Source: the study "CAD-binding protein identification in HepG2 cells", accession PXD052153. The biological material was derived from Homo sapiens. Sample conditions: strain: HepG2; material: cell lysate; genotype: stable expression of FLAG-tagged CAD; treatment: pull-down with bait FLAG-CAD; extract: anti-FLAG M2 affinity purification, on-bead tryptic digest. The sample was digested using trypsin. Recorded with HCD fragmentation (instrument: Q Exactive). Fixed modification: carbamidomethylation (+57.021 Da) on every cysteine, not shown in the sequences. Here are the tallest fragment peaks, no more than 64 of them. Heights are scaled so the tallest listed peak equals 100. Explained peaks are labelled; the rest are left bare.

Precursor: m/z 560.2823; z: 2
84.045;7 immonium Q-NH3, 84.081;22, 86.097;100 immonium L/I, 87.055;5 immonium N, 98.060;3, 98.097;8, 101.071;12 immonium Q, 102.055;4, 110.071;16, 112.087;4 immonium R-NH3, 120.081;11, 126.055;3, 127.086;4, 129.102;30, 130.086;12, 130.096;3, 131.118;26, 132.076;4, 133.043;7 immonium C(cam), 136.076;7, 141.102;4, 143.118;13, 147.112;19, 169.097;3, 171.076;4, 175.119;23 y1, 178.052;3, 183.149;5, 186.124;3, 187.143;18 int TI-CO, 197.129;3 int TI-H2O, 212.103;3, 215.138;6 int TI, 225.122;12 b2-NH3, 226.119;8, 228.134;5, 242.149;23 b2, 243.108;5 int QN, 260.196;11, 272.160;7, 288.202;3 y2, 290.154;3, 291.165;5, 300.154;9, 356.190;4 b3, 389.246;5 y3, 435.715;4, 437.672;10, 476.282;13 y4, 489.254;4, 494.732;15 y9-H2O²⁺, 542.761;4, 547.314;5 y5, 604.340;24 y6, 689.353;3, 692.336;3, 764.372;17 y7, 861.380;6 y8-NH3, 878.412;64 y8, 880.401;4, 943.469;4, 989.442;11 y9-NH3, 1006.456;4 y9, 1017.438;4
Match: IQNCGASTIR
Match confidence: firm
Modified residues: only the fixed ones
Elemental formula: C44H78N16O16S
Calculated monoisotopic mass: 1118.5502 Da
Error: -0.2 ppm
Explained intensity: 57%
Organism: Homo sapiens
Residues the ladder does not order: none